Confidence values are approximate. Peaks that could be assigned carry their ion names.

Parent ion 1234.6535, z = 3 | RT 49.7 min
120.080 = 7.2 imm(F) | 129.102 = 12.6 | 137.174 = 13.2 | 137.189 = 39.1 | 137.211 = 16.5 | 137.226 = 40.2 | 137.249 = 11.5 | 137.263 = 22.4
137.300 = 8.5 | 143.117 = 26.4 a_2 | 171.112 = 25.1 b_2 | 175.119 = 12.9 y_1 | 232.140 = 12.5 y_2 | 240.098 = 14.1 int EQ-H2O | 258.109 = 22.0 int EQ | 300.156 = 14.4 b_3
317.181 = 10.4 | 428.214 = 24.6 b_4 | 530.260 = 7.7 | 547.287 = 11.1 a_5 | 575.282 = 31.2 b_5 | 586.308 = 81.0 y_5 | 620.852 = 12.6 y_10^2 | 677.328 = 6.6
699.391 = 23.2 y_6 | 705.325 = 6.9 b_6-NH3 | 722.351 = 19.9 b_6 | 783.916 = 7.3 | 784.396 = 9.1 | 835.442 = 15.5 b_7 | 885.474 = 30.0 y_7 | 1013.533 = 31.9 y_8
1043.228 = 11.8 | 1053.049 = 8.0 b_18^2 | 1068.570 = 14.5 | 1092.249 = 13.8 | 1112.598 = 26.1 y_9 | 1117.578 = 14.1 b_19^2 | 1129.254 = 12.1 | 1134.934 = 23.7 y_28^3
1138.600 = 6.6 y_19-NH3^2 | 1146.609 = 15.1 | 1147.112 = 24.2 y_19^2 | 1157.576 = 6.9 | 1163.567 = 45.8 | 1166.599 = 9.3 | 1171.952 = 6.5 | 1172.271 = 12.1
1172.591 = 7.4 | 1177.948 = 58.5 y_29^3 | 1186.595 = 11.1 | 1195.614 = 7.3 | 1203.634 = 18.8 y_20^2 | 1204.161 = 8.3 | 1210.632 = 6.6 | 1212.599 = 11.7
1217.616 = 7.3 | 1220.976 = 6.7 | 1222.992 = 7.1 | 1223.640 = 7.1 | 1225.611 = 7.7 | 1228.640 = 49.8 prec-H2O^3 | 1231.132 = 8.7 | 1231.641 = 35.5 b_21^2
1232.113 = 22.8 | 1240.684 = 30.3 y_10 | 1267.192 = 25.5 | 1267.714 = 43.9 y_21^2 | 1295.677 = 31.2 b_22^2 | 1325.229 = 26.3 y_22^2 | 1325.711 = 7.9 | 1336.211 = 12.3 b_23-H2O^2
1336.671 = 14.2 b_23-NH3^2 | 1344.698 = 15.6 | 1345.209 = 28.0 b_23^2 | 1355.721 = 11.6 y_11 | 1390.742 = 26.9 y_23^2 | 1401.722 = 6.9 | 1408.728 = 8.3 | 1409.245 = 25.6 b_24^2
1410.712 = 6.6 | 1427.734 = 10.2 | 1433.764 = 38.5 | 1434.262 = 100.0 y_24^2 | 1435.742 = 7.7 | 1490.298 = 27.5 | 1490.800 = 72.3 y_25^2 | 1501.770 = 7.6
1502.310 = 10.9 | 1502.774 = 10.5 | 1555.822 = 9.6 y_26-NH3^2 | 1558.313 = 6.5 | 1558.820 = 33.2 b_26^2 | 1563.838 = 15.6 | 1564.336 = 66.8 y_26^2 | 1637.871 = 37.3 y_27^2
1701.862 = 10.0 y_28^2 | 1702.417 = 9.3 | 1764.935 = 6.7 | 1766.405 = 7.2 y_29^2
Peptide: AVEQFFISMDKLRPQ(+0.98)ALEEIDKVQWLPAWGR
Probability correct: 0.30
Other candidates: AVEQFFISMDKLR(+0.98)PQALEEIDKVQWLPAWGR - 0.15; none of these - 0.55
Same sequence; the site is what is uncertain.
Observed mass: 3700.939 Da

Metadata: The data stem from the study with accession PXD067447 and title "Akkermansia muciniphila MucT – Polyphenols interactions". The analysed material came from Akkermansia muciniphila ATCC BAA-835. The digest was prepared with trypsin. Acquired on Orbitrap Exploris 480 with HCD.